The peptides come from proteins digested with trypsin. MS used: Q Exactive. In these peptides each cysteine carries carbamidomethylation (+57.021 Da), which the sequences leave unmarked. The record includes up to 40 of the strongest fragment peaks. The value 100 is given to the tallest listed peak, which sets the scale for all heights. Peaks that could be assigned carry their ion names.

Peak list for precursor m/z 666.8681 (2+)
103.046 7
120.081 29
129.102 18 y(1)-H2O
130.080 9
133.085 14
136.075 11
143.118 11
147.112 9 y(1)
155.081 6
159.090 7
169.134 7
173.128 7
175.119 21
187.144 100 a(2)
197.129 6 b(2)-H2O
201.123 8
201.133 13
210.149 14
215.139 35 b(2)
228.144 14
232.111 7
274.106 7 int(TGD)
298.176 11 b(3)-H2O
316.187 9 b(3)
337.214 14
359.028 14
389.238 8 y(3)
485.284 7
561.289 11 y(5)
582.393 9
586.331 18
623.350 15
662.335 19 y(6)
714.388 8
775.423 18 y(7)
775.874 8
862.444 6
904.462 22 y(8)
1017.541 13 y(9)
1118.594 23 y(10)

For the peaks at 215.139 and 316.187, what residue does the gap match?
Peak-to-peak difference 101.048; matches threonine (T), residue mass 101.048.

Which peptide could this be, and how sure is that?
#1 TITLELTGDLEK, 99%